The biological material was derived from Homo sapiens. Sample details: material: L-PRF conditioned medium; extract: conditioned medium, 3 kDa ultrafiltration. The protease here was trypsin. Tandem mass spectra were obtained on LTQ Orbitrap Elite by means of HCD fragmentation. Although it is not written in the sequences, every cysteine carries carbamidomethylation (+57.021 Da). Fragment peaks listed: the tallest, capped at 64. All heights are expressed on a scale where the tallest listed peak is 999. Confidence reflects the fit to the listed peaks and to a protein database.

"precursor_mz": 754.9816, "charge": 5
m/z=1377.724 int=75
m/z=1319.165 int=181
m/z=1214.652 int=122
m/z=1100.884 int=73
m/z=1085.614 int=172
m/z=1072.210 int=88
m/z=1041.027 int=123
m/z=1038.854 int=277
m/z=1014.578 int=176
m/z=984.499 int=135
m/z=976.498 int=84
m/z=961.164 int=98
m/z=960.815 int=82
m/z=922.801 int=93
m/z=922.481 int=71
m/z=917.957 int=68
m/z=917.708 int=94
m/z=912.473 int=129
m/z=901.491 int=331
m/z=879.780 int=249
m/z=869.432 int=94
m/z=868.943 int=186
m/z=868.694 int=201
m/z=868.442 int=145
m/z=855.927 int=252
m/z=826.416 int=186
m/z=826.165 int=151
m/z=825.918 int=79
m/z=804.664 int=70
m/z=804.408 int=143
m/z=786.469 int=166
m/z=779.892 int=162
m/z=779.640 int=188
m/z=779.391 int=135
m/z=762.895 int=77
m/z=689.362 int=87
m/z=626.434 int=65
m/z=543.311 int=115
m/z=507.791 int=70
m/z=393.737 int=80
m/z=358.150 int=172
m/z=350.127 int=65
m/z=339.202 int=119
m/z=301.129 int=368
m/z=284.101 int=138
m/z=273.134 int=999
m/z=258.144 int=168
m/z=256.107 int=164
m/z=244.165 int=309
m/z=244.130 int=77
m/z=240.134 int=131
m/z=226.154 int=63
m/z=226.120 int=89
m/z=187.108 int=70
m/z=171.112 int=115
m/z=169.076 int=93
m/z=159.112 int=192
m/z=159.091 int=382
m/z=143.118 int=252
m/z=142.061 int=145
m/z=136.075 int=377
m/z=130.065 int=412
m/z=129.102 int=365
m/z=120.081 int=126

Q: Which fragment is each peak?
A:
| m/z | ion |
|---|---|
| 120.081 | imm. F |
| 129.102 | y1-H2O |
| 136.075 | imm. Y |
| 143.118 | GL-CO internal |
| 159.091 | imm. W |
| 159.112 | SV-CO internal |
| 171.112 | GL internal |
| 187.108 | SV internal |
| 226.154 | y2-H2O |
| 240.134 | KE-H2O internal |
| 244.130 | DK internal |
| 244.165 | y2 |
| 258.144 | KE internal |
| 273.134 | a2 |
| 284.101 | b2-NH3 |
| 301.129 | b2 |
| 358.150 | b3 |
| 393.737 | y6²⁺ |
| 507.791 | y8²⁺ |
| 543.311 | y9²⁺ |
| 626.434 | y5 |
| 689.362 | y11²⁺ |
| 762.895 | y12²⁺ |
| 786.469 | y6 |
| 804.408 | y20³⁺ |
| 855.927 | y14²⁺ |
| 879.780 | y22³⁺ |
| 901.491 | y7 |
| 912.473 | y15²⁺ |
| 922.481 | y23³⁺ |
| 960.815 | y24³⁺ |
| 976.498 | y16²⁺ |
| 984.499 | y25³⁺ |
| 1014.578 | y8 |
| 1038.854 | y26³⁺ |
| 1041.027 | y17²⁺ |
| 1085.614 | y9 |
| 1100.884 | y28³⁺ |
| 1214.652 | y10 |
| 1319.165 | y22²⁺ |
| 1377.724 | y11 |

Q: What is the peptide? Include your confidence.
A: NWGLSVYADKPETTKEQLGEFYEALDCLRIPK
Certainty: very high, 99%
Could also be: none close

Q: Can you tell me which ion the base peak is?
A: m/z 273.134 is assigned as a2, that is, the first 2 residues (NW), charge 1+, minus CO.